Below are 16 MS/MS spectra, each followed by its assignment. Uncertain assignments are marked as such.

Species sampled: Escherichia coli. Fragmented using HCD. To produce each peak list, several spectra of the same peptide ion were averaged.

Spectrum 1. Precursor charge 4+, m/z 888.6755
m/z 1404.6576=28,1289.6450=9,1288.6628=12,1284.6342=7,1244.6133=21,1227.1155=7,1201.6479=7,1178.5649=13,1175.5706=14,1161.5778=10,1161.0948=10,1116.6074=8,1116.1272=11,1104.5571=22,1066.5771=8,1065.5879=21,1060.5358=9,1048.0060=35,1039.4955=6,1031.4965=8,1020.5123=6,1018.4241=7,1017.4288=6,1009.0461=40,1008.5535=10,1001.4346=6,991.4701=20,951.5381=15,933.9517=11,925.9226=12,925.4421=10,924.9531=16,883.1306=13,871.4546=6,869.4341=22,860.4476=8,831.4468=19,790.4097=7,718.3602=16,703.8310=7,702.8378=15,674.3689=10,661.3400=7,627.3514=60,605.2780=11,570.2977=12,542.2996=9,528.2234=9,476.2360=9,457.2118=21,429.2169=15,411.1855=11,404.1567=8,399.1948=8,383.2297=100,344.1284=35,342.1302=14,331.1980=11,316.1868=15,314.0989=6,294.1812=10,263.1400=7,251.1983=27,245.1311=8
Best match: EDSLTSATAAQMMTREPLTLPEDTMIIEAEEK (confidence 60%)
Explained peaks: y12 at 1404.6576, y7 at 831.4468, y6 at 718.3602, y12^2 at 702.8378, y10 at 1178.5649, y5 at 605.2780, y4 at 476.2360, b3-H2O at 314.0989

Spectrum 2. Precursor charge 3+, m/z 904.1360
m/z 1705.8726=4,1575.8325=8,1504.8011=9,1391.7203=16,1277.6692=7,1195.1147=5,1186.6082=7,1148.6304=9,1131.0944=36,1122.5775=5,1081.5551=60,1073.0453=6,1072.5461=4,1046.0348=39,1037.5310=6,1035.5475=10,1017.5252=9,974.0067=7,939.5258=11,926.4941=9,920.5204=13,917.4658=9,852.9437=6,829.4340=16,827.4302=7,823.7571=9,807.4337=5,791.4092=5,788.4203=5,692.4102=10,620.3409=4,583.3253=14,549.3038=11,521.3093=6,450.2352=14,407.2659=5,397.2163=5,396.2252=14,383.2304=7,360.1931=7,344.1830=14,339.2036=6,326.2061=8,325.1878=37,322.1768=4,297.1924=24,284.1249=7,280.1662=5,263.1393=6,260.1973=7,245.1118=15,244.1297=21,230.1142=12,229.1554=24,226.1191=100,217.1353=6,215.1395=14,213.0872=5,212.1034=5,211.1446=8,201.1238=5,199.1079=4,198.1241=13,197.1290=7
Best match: E(pyro)IPQVAGSLEEALNELDLDREFLK (confidence 99%)
Explained peaks: PQ internal at 226.1191, y19^2 at 1081.5551, y18^2 at 1046.0348, PQV internal at 325.1878, y20^2 at 1131.0944, y22^3 at 829.4340, y11 at 1391.7203, PQVA internal at 396.2252, b4 at 450.2352, PQ-CO internal at 198.1241, y7 at 920.5204, b5 at 549.3038, y5 at 692.4102, y8 at 1035.5475, y9 at 1148.6304, y17^2 at 1017.5252, y12 at 1504.8011, y15^2 at 917.4658, IP internal at 211.1446, y13 at 1575.8325, y21-NH3^2 at 1186.6082, y10 at 1277.6692, y2 at 260.1973, a2 at 197.1290, y16^2 at 974.0067, y19-NH3^2 at 1073.0453, a5 at 521.3093, IPQ internal at 339.2036, y14^2 at 852.9437, y18-NH3^2 at 1037.5310, y6 at 807.4337, SL internal at 201.1238, y13^2 at 788.4203, y20-NH3^2 at 1122.5775, y3 at 407.2659, y21^2 at 1195.1147, y19-H2O^2 at 1072.5461, b6 at 620.3409, b3 at 322.1768

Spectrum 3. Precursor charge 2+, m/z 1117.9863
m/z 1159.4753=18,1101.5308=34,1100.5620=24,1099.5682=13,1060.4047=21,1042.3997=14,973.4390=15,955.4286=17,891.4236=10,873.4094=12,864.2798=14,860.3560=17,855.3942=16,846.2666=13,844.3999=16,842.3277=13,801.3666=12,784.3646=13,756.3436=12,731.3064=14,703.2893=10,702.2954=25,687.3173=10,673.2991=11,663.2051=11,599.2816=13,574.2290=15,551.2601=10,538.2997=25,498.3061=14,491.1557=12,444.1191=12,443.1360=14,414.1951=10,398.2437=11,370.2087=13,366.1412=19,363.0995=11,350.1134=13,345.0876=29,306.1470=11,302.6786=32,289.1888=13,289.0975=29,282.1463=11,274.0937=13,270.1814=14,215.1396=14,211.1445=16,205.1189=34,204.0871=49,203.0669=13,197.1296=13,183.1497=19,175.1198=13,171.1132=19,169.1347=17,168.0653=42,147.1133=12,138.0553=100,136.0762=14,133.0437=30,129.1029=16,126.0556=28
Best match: DSC(cam)QGDSGGPVVC(cam)N(deam)GQLQGIVS (confidence 90%)
Explained peaks: y2 at 205.1189, C(cam) immonium at 133.0437, b3-H2O at 345.0876, b11 at 1060.4047, b12 at 1159.4753, b9 at 864.2798, b11-H2O at 1042.3997, b2 at 203.0669, b9-H2O at 846.2666, b4 at 491.1557, b3 at 363.0995, b6 at 663.2051

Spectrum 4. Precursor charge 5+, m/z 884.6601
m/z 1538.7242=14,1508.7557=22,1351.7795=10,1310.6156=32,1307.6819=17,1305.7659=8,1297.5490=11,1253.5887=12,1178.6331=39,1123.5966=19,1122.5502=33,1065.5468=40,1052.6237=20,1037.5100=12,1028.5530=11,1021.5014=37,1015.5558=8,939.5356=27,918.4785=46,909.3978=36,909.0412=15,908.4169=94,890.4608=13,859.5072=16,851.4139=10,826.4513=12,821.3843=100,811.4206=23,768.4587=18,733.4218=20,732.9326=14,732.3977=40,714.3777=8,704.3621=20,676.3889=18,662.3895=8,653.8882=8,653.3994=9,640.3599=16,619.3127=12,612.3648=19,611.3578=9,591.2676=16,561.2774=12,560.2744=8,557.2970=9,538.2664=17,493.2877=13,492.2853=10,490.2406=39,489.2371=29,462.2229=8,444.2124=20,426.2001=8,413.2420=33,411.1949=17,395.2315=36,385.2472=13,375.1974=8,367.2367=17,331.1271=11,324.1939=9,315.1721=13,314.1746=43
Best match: EALVPFGKDAPLLIAVTVLTSMEASDLVDLGMTLSPADYAER (confidence 90%)
Explained peaks: y7 at 821.3843, y8 at 908.4169, b3 at 314.1746, y9 at 1021.5014, b4-H2O at 395.2315, b4 at 413.2420, y10 at 1122.5502, y12 at 1310.6156, b14^2 iso1 at 733.4218, b13^2 at 676.3889, b15^2 at 768.4587, y4 at 538.2664, y7^2 at 411.1949, b17-H2O^2 at 859.5072, b18-H2O^2 at 909.0412, y14 at 1538.7242, b14^2 at 732.9326, a4 at 385.2472, KDA internal at 315.1721, y11 at 1253.5887, b10 at 1028.5530, b5-H2O at 492.2853, b13 at 1351.7795, y3 at 375.1974

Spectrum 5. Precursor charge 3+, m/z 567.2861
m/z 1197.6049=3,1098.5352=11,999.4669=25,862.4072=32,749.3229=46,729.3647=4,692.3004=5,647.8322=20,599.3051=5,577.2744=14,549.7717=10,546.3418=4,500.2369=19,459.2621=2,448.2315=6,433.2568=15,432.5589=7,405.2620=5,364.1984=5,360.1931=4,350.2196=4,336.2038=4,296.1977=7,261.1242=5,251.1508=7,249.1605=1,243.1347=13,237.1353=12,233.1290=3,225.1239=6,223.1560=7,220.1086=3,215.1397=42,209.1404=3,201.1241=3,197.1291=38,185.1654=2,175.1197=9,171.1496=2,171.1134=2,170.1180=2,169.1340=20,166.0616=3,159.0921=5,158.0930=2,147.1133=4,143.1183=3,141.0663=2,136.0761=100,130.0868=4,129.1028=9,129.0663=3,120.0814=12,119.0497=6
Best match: ELYPVVHIGDESWR (confidence 99%)
Explained peaks: Y immonium at 136.0761, y6 at 749.3229, a2 at 215.1397, PV internal at 197.1291, y7 at 862.4072, y8 at 999.4669, y11^2 at 647.8322, PV-CO internal at 169.1340, y8^2 at 500.2369, PVVH internal at 433.2568, y4 at 577.2744, b2 at 243.1347, VH internal at 237.1353, y9 at 1098.5352, y9^2 at 549.7717, y1 at 175.1197, HI-CO internal at 223.1560, PVV internal at 296.1977, HI internal at 251.1508, y3 at 448.2315, b2-H2O at 225.1239, y10^2 at 599.3051, W immonium at 159.0921, y5 at 692.3004, YP internal at 261.1242, VVH internal at 336.2038, YPV internal at 360.1931, PVVHI internal at 546.3418, VHI internal at 350.2196, y12^2 at 729.3647, VH-CO internal at 209.1404, YP-CO internal at 233.1290, y10 at 1197.6049, IG-CO internal at 143.1183, IG internal at 171.1134, y1-NH3 at 158.0930, YPVV internal at 459.2621

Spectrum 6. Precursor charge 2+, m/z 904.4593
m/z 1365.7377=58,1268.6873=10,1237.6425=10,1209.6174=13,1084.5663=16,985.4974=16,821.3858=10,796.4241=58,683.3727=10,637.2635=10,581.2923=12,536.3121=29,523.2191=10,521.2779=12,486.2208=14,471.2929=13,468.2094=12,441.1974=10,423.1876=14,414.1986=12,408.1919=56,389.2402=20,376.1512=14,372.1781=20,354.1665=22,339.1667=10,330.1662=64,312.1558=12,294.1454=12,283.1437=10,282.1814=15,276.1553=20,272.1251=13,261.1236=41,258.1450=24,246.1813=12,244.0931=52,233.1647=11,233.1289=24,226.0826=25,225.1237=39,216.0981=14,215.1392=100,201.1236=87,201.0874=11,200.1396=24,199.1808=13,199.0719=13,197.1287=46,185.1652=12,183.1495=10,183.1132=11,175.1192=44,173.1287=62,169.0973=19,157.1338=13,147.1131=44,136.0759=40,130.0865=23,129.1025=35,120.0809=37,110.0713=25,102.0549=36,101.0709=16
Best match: ELENIALNDPYFIEK (confidence 99%)
Explained peaks: a2 at 215.1392, y6 at 796.4241, PYF internal at 408.1919, y1 at 147.1131, Y immonium at 136.0759, b2-H2O at 225.1237, F immonium at 120.0809, a1 at 102.0549, y1-H2O at 129.1025, y4 at 536.3121, y2-H2O at 258.1450, y1-NH3 at 130.0865, b3-H2O at 354.1665, y2 at 276.1553, b3 at 372.1781, y3 at 389.2402, b4 at 486.2208, DPY internal at 376.1512, y10 at 1209.6174, PYFI internal at 521.2779, ALND internal at 414.1986, b5-H2O at 581.2923, b4-H2O at 468.2094, DPYF internal at 523.2191

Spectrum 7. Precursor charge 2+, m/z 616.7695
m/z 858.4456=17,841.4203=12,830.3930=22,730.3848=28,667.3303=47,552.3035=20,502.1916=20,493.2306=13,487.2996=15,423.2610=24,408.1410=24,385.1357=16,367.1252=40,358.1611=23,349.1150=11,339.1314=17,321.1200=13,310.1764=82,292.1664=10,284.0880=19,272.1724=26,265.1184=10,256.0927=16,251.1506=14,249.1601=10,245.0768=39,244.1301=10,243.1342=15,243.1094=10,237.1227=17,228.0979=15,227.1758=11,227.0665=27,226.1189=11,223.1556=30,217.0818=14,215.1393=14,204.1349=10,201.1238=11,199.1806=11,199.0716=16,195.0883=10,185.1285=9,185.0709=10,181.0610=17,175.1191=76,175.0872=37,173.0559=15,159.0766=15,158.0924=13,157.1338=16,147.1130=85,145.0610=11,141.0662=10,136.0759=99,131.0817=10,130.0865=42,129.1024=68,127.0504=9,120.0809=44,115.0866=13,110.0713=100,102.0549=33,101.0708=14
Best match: EN(deam)GTYN(deam)EIYK (confidence 99%)
Explained peaks: Y immonium at 136.0759, y1 at 147.1130, y2 at 310.1764, y1-H2O at 129.1024, y5 at 667.3303, y1-NH3 at 130.0865, b2 at 245.0768, a1 at 102.0549, b2-H2O at 227.0665, YN(deam)E internal at 408.1410, y3 at 423.2610, N(deam)EI internal at 358.1611, y6 at 830.3930, y4 at 552.3035, b3-H2O at 284.0880, b4-H2O at 385.1357, a2 at 217.0818, y2-H2O at 292.1664

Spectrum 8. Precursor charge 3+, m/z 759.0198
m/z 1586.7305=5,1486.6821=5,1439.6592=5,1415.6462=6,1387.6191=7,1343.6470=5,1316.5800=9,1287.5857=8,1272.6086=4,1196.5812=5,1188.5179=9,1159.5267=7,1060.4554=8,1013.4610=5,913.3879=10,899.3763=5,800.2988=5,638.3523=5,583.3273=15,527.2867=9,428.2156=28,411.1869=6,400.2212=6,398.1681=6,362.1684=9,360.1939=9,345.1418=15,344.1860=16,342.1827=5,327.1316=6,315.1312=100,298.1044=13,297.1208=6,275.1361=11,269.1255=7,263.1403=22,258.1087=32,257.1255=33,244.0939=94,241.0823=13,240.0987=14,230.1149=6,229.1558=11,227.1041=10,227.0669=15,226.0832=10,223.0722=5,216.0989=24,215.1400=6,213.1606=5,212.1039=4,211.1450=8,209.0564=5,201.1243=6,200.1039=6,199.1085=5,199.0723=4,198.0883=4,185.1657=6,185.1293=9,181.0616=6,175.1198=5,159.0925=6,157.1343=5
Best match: DQALVTDMWEHLFQQASQQ (confidence 99%)
Explained peaks: b3 at 315.1312, b2 at 244.0939, y2-H2O at 257.1255, y2-NH3 at 258.1087, b4 at 428.2156, a2 at 216.0989, b2-NH3 at 227.0669, y3-NH3 at 345.1418, b3-NH3 at 298.1044, y2 at 275.1361, b2-H2O at 226.0832, b5 at 527.2867, y3 at 362.1684, AL internal at 185.1293, LV-CO internal at 185.1657, a4 at 400.2212, VT internal at 201.1243, b4-NH3 at 411.1869, W immonium at 159.0925, QA internal at 200.1039, b3-H2O at 297.1208, b13 at 1586.7305, AL-CO internal at 157.1343, LV internal at 213.1606, b12 at 1439.6592

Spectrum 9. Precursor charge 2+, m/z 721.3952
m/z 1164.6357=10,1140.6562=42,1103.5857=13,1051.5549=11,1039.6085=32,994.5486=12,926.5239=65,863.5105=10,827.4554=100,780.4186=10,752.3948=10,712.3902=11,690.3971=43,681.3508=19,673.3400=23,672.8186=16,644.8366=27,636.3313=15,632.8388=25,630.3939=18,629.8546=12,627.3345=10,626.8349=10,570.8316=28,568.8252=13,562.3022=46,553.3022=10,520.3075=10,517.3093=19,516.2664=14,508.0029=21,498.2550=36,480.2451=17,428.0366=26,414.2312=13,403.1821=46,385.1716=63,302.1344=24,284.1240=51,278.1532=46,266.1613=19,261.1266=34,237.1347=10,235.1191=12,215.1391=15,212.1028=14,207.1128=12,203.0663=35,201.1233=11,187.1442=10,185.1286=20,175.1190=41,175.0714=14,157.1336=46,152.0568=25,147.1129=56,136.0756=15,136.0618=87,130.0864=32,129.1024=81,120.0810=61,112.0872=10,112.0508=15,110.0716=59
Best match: DSVTLVHKGNIMK (confidence 99%)
Explained peaks: y7 at 827.4554, y1-H2O at 129.1024, y8 at 926.5239, b4-H2O at 385.1716, H immonium at 110.0716, y1 at 147.1129, b3-H2O at 284.1240, b4 at 403.1821, y5 at 562.3022, y2 at 278.1532, y6 at 690.3971, y10 at 1140.6562, b5-H2O at 498.2550, b2 at 203.0663, y2-NH3 at 261.1266, y1-NH3 at 130.0864, y9 at 1039.6085, y10^2 at 570.8316, b3 at 302.1344, HK internal at 266.1613, TL internal at 215.1391, b5 at 516.2664, a2 at 175.0714, y7^2 at 414.2312, VT internal at 201.1233, prec-H2O^2 at 712.3902, b10 at 1051.5549, b11 at 1164.6357, VH internal at 237.1347, b7 at 752.3948, TL-CO internal at 187.1442, y9^2 at 520.3075

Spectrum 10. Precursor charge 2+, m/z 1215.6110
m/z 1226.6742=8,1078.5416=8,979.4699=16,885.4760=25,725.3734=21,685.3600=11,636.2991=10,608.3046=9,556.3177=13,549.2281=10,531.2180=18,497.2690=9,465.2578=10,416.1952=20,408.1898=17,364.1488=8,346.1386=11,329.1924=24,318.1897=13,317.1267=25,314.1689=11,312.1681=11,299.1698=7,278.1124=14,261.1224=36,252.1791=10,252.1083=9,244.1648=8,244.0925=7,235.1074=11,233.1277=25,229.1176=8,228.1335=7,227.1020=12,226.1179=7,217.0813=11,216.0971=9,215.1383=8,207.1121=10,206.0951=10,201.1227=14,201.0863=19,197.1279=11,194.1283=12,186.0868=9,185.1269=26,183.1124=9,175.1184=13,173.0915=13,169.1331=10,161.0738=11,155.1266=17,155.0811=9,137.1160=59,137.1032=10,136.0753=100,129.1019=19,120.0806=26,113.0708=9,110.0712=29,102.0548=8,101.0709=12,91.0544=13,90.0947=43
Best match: EAYNAIVDN(deam)NVELVSIENLPGR (confidence 55%) or EAYNAIVDNN(deam)VELVSIENLPGR (confidence 35%)
These differ only in where the modification sits.
Explained peaks (first sequence): Y immonium at 136.0753, y8 at 885.4760, y3 at 329.1924, b2 at 201.0863, b5-H2O at 531.2180, y1 at 175.1184, y5 at 556.3177, a2 at 173.0915, b3-H2O at 346.1386, y6 at 685.3600, y3-NH3 at 312.1681, b5 at 549.2281, a1 at 102.0548, b3 at 364.1488, y11 at 1226.6742, NAI internal at 299.1698

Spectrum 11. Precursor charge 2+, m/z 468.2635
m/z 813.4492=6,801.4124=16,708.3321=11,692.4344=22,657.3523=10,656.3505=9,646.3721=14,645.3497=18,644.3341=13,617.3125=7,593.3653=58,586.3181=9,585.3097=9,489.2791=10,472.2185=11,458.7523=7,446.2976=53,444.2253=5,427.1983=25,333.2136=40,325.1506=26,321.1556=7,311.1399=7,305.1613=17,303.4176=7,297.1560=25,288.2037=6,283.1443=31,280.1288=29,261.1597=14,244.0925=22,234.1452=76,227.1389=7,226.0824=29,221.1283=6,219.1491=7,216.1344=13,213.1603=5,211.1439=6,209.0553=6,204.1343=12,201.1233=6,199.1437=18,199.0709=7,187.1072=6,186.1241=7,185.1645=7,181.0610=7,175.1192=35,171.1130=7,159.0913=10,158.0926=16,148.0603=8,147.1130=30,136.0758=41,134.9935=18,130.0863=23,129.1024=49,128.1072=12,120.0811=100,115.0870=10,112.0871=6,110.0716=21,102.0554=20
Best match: ENVFLVSK (confidence 99%)
Explained peaks: F immonium at 120.0811, y2 at 234.1452, y5 at 593.3653, y4 at 446.2976, y1-H2O at 129.1024, y3 at 333.2136, y1 at 147.1130, b2-H2O at 226.0824, b3-H2O at 325.1506, y1-NH3 at 130.0863, b2 at 244.0925, y6 at 692.4344, a1 at 102.0554, FL internal at 261.1597, y2-H2O at 216.1344, b4-H2O at 472.2185, b5-H2O at 585.3097, LV-CO internal at 185.1645, VS internal at 187.1072, LV internal at 213.1603

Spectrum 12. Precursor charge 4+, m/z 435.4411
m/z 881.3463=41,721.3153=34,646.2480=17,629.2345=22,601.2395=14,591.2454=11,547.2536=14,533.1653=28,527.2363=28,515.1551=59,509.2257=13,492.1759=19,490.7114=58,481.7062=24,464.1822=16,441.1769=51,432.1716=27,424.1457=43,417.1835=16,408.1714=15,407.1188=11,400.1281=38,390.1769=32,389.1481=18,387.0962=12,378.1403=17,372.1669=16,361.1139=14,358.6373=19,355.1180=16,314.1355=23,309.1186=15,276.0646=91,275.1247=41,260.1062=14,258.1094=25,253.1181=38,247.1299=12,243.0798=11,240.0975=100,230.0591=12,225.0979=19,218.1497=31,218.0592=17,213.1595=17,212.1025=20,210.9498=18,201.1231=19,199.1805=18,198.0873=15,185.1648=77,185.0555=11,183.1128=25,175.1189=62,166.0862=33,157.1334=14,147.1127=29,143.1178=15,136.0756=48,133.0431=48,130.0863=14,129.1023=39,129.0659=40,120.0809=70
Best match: EQC(cam)DLLVC(cam)GHHHSF (confidence 99%)
Explained peaks: b2-H2O at 240.0975, C(cam)D internal at 276.0646, LV-CO internal at 185.1648, F immonium at 120.0809, b4-H2O at 515.1551, y8^2 at 490.7114, y7^2 at 441.1769, C(cam) immonium at 133.0431, HH internal at 275.1247, y7 at 881.3463, b3-H2O at 400.1281, y2 at 253.1181, y6 at 721.3153, y1 at 166.0862, y3 at 390.1769, y4 at 527.2363, b4 at 533.1653, y7-H2O^2 at 432.1716, b2 at 258.1094, y8-H2O^2 at 481.7062, C(cam)GHH internal at 492.1759, HS internal at 225.0979, C(cam)DL internal at 389.1481, LV internal at 213.1595, b5 at 646.2480, C(cam)G internal at 218.0592, y3-H2O at 372.1669, C(cam)GH internal at 355.1180, VC(cam) internal at 260.1062, y9^2 at 547.2536, y4-H2O at 509.2257, HH-CO internal at 247.1299

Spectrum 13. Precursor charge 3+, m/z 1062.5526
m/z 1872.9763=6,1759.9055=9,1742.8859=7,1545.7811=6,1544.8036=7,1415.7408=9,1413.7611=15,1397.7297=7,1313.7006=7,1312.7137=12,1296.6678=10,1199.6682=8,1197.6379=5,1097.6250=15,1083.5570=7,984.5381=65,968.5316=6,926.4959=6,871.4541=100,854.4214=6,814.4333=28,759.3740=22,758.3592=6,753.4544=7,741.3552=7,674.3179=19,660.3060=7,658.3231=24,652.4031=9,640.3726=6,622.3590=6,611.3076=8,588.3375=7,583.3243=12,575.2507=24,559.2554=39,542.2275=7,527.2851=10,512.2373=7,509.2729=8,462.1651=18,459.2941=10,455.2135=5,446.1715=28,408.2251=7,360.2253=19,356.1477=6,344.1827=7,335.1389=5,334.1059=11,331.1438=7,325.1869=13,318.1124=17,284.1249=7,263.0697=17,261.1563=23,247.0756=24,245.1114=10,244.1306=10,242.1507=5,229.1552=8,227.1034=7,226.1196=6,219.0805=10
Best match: DMAQLVTPNITLINTM(ox)TNTILGPEEVVNK (confidence 98%)
Explained peaks: y8 at 871.4541, y9 at 984.5381, b5 at 559.2554, y7 at 814.4333, b4 at 446.1715, b2 at 247.0756, b6 at 658.3231, y2 at 261.1563, b7 at 759.3740, y3 at 360.2253, b3 at 318.1124, y10 at 1097.6250, y13 at 1413.7611, PNI internal at 325.1869, y12 at 1312.7137, y4 at 459.2941, y2-NH3 at 244.1306, a2 at 219.0805, PNITLI internal at 652.4031, b10 at 1083.5570, PE internal at 227.1034, MAQ internal at 331.1438, y12 iso1 at 1313.7006, b5-NH3 at 542.2275, y5 at 588.3375, b7-H2O at 741.3552, GPE internal at 284.1249, PEE internal at 356.1477, y8-NH3 at 854.4214, PEEV internal at 455.2135, QL internal at 242.1507

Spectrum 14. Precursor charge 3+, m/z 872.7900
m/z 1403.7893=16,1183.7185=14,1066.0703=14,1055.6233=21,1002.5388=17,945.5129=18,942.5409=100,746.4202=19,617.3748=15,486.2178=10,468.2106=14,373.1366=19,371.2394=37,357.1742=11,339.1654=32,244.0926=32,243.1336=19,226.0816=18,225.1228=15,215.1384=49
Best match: ELNEQLEEN(deam)LGYKLPVEFVPVR (confidence 99%)
Explained peaks: y8 at 942.5409, a2 at 215.1384, y3 at 371.2394, NE internal at 244.0926, b3-H2O at 339.1654, y9 at 1055.6233, y6 at 746.4202, b2 at 243.1336, NE-H2O internal at 226.0816, y16^2 at 945.5129, y12 at 1403.7893, y5 at 617.3748, b2-H2O at 225.1228, b4-H2O at 468.2106, y10 at 1183.7185, y18^2 at 1066.0703, b3 at 357.1742, b4 at 486.2178

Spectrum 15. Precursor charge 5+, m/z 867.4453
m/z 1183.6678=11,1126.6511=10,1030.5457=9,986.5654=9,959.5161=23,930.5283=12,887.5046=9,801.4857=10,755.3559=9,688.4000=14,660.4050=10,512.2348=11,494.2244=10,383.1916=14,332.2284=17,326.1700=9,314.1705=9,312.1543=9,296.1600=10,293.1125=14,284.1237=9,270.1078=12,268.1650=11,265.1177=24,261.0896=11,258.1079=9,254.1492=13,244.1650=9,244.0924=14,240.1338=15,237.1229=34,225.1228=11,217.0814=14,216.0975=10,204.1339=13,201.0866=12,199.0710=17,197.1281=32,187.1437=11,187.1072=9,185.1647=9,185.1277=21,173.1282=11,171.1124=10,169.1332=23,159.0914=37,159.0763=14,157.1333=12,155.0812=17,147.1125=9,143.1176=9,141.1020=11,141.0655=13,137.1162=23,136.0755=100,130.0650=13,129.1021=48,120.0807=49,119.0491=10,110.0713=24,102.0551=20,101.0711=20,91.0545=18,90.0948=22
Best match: ELASEVGSLLTYEATADLETEKVTIEGWNGPVEIDQIKGK (confidence 60%)
Explained peaks: Y immonium at 136.0755, y1-H2O at 129.1021, W immonium at 159.0914, a1 at 102.0551, Q immonium at 101.0711, y3 at 332.2284, b4-H2O at 383.1916, y6 at 688.4000, y2 at 204.1339, GPV internal at 254.1492, y8 at 930.5283, y11 at 1183.6678, b2-H2O at 225.1228, b5-H2O at 512.2348, y7 at 801.4857, y10 at 1126.6511, b3-H2O at 296.1600, PVE internal at 326.1700, y2-NH3 at 187.1072, b8-H2O at 755.3559, b3 at 314.1705, y1 at 147.1125

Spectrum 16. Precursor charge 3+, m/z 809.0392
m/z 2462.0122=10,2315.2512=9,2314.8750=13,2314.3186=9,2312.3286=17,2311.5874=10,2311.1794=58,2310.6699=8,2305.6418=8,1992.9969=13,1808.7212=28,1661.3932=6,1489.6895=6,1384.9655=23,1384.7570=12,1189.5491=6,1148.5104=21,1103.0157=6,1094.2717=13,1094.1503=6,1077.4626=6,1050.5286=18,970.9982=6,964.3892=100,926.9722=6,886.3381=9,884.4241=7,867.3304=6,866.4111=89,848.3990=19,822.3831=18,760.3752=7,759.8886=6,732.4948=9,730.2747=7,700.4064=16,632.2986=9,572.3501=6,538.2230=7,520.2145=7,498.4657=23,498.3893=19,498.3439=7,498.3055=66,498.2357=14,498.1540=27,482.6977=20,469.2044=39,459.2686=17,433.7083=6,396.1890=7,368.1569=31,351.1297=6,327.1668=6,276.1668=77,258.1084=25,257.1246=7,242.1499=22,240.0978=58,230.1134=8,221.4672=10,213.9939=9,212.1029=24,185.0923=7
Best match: EQQTSTFLGN(deam)GIAIPHGT(ph)TDTR (confidence 45%) or EQQTSTFLGN(deam)GIAIPHGTT(ph)DTR (confidence 40%)
These differ only in where the modification sits.
Explained peaks (first sequence): y8 at 964.3892, y8-H3PO4 at 866.4111, y2 at 276.1668, b2-H2O at 240.0978, b4-H2O at 469.2044, b3-H2O at 368.1569, b2 at 258.1084, GIA internal at 242.1499, y10 at 1148.5104, y8^2 at 482.6977, y10-H3PO4 at 1050.5286, y6-H3PO4 at 632.2986, a2 at 230.1134, y6 at 730.2747, QQ internal at 257.1246, y9 at 1077.4626, y7 at 867.3304, y8-H3PO4^2 at 433.7083